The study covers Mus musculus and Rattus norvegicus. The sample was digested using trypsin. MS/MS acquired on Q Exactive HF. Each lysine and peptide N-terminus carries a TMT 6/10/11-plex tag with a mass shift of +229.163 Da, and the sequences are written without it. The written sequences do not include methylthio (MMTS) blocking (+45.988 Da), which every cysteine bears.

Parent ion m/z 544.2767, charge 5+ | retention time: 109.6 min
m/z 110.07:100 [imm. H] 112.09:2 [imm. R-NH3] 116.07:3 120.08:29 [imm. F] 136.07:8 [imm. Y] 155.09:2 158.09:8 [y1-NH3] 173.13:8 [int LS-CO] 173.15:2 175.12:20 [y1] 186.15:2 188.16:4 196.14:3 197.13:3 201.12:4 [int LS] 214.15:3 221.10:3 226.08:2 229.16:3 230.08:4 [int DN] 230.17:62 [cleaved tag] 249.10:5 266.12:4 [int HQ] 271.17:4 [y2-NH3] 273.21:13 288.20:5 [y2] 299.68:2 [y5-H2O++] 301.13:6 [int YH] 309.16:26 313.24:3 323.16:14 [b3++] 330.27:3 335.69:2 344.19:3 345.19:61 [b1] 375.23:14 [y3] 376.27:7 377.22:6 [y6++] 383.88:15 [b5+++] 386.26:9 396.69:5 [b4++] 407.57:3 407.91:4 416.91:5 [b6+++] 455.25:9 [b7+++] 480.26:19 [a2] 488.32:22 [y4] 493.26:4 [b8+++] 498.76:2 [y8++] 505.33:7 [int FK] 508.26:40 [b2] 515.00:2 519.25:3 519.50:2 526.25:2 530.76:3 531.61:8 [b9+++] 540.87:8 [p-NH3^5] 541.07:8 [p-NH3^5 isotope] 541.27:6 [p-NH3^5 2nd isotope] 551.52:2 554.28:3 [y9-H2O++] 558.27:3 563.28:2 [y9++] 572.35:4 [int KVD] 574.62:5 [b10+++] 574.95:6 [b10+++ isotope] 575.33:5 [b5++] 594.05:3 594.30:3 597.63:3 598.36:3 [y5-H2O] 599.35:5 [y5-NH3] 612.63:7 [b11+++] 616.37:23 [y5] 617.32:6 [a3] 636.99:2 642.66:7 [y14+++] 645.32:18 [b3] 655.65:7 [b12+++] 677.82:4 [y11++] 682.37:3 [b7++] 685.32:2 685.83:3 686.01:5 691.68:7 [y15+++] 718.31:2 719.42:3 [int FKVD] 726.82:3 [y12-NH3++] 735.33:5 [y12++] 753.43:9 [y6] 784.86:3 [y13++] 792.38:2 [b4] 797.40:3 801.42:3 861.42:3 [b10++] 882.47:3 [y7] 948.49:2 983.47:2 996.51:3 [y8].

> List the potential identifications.
DYHFKVDNDENEHQLSLR (secure, 99%)